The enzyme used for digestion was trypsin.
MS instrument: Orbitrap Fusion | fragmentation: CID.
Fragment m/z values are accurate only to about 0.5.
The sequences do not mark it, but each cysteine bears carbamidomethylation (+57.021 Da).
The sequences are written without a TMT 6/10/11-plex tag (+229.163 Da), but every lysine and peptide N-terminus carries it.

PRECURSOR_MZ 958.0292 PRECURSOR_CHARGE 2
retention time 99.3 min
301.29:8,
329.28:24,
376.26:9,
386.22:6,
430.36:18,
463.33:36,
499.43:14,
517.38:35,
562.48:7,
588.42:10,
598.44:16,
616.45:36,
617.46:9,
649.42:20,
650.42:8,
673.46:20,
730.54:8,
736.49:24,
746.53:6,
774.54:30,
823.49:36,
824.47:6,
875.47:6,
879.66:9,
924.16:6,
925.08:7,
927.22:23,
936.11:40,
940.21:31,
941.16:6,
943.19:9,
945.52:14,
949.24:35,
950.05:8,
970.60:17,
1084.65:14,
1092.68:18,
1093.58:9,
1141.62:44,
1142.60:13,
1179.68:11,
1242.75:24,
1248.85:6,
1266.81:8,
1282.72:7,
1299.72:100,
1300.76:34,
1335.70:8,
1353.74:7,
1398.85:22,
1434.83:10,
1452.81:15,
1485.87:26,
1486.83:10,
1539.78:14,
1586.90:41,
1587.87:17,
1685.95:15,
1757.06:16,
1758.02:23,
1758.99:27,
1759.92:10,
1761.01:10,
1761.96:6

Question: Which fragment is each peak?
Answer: y1 376.26; y2 463.33; y3 562.48; y4 649.42; y5 736.49; y6 823.49; y7 970.60; y8 1084.65; y9 1141.62; y10 1242.75; y11 1299.72; y12 1398.85; y13 1485.87; y14 1586.90; b1 329.28; b2 430.36; b3 517.38; b4 616.45; b5 673.46; b6 774.54; b8 945.52; b9 1092.68; b10 1179.68; b11 1266.81; b12 1353.74; b13 1452.81; b14 1539.78; y11-17 1282.72; b3-18 499.43; b4-18 598.44; b11-18 1248.85; b12-18 1335.70; b13-18 1434.83; a1 301.29; a4 588.42; a6 746.53; parent-18(2+) 949.24; b4 13C 617.46; y6 13C 824.47; b9 13C 1093.58; y9 13C 1142.60; y11 13C 1300.76; y13 13C 1486.83; y14 13C 1587.87

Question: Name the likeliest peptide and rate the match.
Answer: VTSVGTGNFSSSVSK
Assignment confidence: very high
Other candidates: -

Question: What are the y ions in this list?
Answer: y1, y2, y3, y4, y5, y6, y7, y8, y9, y10, y11, y12, y13 and y14.

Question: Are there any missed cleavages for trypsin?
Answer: Zero missed sites.

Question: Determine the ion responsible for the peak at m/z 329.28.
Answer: m/z 329.28 is identified as b1, representing the first residue (V), charge 1+.

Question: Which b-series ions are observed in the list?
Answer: b1, b2, b3, b4, b5, b6, b8, b9, b10, b11, b12, b13 and b14.